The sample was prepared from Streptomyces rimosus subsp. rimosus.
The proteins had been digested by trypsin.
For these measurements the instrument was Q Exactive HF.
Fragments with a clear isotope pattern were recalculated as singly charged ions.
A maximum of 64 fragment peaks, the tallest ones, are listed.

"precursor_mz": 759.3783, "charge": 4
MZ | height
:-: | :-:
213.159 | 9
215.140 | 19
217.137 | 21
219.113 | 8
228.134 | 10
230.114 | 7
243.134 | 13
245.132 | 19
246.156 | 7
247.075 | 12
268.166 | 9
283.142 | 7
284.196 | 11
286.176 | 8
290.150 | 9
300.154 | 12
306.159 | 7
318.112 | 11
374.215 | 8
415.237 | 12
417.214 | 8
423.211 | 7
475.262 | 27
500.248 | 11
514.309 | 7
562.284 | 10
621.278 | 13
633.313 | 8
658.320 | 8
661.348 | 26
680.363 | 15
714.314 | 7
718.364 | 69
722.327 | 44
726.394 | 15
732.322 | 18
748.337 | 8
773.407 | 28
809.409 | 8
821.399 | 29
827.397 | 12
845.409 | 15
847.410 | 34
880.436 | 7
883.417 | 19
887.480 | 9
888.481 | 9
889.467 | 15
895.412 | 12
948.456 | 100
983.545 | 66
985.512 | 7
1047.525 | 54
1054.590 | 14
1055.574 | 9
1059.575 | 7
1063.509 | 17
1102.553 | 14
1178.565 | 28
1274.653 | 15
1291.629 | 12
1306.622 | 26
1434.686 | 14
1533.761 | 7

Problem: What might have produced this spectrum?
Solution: MDAELTALATAGATALVQQMVTEGWTQAR
How sure: 99%

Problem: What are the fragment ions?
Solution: 213.159 is LV internal, 215.140 is LT internal, 228.134 is VQ internal, 230.114 is TQ internal, 243.134 is EL internal, 246.156 is y2, 247.075 is b2, 268.166 is LTA-H2O internal, 284.196 is ALV internal, 286.176 is LTA internal, 318.112 is b3, 374.215 is y3, 475.262 is y4, 661.348 is y5, 714.314 is b7-H2O, 718.364 is y6, 732.322 is b7, 827.397 is b8-H2O, 845.409 is b8, 847.410 is y7, 948.456 is y8, 1047.525 is y9, 1178.565 is y10, 1306.622 is y11, 1434.686 is y12, 1533.761 is y13

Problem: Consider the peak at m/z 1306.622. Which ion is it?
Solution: The ion at m/z 1306.622 is y11, corresponding to the last 11 residues (QMVTEGWTQAR), charge 1+.

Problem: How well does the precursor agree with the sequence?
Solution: Theoretical m/z 759.3798; mass error -1.9 ppm.

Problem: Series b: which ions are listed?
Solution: b2, b3, b7 and b8.